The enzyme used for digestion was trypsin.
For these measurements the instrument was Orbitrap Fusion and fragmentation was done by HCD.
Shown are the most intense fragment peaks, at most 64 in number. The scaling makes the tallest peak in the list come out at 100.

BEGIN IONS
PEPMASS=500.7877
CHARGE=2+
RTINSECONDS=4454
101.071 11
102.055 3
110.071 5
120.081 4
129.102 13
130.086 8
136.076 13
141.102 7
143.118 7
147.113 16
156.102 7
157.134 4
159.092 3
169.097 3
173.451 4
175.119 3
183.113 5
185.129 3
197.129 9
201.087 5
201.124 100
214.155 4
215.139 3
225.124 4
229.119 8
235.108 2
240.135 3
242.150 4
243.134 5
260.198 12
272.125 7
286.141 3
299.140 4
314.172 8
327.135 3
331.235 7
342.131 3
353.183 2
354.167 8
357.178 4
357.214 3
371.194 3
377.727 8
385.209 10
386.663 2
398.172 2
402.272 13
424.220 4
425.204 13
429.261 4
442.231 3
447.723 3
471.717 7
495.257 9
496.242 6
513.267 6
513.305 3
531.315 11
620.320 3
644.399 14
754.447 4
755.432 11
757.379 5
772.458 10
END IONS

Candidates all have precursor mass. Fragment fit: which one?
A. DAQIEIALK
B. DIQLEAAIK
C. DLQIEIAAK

The answer is DIQLEAAIK, option B.

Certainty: very high, 99%
Peak annotations: 147.113 -> y1+; 260.198 -> y2+; 331.235 -> y3+; 402.272 -> y4+; 531.315 -> y5+; 644.399 -> y6+; 772.458 -> y7+; 229.119 -> b2+; 357.178 -> b3+; 129.102 -> y1-H2O+; 130.086 -> y1-NH3+; 513.305 -> y5-H2O+; 754.447 -> y7-H2O+; 755.432 -> y7-NH3+; 377.727 -> y7-H2O++; 201.124 -> a2+; 157.134 -> int. AI-CO; 185.129 -> int. AI; 201.087 -> int. EA; 214.155 -> int. IQ-CO; 215.139 -> int. LE-CO; 225.124 -> int. LE-H2O; 242.150 -> int. IQ; 243.134 -> int. LE; 272.125 -> int. EAA; 314.172 -> int. LEA; 353.183 -> int. QLE-H2O; 371.194 -> int. QLE; 385.209 -> int. LEAA; 442.231 -> int. QLEA; 101.071 -> imm(Q); 102.055 -> imm(E)